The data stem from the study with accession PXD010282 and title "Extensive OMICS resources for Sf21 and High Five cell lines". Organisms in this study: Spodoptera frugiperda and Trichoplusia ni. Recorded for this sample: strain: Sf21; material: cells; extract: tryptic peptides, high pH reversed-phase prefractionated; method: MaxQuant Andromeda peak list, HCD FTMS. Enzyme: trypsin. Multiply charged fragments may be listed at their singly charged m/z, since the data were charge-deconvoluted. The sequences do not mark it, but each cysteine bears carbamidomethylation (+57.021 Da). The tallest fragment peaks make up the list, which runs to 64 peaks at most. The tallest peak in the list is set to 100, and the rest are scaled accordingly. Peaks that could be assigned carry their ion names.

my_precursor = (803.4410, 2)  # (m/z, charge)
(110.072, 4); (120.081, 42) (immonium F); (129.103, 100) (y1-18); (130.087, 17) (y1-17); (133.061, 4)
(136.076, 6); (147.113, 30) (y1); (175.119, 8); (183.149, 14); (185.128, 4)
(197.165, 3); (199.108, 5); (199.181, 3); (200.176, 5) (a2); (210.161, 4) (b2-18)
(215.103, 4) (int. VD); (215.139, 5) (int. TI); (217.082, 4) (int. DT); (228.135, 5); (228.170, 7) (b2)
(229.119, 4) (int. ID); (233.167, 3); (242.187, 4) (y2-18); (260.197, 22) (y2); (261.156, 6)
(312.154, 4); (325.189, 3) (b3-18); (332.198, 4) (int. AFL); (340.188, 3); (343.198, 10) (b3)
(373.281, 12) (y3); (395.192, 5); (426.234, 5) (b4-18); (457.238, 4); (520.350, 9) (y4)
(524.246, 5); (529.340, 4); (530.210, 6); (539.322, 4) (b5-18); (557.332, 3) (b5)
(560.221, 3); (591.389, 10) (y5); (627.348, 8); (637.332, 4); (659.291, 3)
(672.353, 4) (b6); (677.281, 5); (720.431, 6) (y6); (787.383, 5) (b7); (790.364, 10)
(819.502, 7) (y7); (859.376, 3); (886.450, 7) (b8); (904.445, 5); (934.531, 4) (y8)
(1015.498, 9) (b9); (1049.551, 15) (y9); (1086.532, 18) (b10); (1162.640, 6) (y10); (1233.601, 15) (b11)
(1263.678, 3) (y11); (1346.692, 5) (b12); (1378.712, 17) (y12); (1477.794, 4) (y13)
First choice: KVDTIDDVEAFLLK
Confidence: 99%
Molecular formula: C73H120N16O24
Precursor error: +0.8 ppm
Intensity explained: 76%
Cleavages seen: 13 of 13
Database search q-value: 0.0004
Organism: Spodoptera frugiperda
Observed mass: 1604.867 Da